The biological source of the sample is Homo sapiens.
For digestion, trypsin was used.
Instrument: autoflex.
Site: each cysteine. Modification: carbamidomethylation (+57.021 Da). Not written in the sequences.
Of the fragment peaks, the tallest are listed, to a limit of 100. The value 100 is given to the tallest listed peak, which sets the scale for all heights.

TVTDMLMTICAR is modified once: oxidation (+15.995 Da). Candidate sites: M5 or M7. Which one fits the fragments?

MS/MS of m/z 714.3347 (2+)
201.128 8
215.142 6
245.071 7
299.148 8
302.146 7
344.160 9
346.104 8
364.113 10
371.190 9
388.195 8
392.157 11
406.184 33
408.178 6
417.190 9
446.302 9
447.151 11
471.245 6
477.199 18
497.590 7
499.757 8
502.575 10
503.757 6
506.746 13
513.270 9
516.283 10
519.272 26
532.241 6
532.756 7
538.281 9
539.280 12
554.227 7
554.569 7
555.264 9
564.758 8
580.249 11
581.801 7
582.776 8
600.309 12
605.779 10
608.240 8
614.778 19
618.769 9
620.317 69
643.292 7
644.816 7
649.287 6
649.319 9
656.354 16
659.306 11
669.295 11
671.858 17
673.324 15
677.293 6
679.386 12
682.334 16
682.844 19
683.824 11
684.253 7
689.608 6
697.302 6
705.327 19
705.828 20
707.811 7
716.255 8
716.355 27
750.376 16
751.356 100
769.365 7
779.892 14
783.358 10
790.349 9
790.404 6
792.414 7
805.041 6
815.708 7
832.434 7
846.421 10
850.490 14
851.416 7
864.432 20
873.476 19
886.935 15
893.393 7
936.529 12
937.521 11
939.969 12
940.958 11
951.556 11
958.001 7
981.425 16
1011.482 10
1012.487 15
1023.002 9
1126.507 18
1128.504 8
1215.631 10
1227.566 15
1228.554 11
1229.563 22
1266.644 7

Position of the modification: M5. Written out: TVTDM(ox)LMTICAR. M5 fits y_6 at 751.356 and y_7 at 864.432; the alternative, M7, fails to.

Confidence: near certain
Marked peaks:
  346.104 internal TDM(ox)-H2O
  364.113 internal TDM(ox)
  406.184 y_3
  417.190 b_4
  477.199 internal TDM(ox)L
  519.272 y_4
  605.779 y_10-NH3^2+
  620.317 y_5
  659.306 b_6-H2O
  682.334 p-CH4SO^2+
  705.327 p-H2O^2+
  705.828 p-NH3^2+
  751.356 y_6
  790.349 b_7-H2O
  846.421 y_7-H2O
  864.432 y_7
  1011.482 y_8
  1126.507 y_9
  1227.566 y_10